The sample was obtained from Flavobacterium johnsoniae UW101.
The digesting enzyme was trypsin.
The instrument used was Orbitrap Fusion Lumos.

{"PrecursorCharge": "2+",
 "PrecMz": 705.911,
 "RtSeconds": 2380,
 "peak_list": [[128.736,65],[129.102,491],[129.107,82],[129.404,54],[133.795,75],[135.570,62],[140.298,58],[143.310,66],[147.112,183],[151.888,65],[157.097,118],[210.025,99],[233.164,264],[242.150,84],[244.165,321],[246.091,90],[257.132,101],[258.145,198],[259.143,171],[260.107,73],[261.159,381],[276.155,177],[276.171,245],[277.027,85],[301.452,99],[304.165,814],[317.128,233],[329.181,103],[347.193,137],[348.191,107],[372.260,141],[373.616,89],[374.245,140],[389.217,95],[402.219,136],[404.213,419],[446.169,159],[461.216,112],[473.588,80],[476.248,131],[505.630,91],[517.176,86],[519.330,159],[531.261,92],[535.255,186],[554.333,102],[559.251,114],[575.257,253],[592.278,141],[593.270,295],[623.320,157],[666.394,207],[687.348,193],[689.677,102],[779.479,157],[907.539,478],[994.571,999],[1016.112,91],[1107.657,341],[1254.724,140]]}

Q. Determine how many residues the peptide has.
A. A total of 13 residues.

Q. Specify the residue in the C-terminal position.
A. Lysine, written K.

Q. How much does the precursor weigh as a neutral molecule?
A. The value is 1409.807 Da, the product of (m/z − 1.00728) and 2.

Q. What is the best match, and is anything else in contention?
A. GVFLSGALFFKPK [99%]

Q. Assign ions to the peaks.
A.
ion	m/z
a(2)	129.102
y(1)	147.112
b(2)	157.097
internal FL-28	233.164
internal GAL	242.150
y(2)	244.165
internal LSG	258.145
internal FL	261.159
a(3)	276.171
b(3)	304.165
internal LSGA	329.181
internal FLS	348.191
y(3)	372.260
internal GALF	389.217
y(4)	519.330
y(10)^2+	554.333
y(5)	666.394
y(6)	779.479
y(8)	907.539
y(9)	994.571
y(10)	1107.657
y(11)	1254.724

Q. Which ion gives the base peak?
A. The peak at m/z 994.571 is the ion y(9), which here means the last 9 residues (SGALFFKPK), charge 1+.

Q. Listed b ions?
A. b2 and b3.

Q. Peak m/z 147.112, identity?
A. m/z 147.112 is y(1): the last residue (K), charge 1+.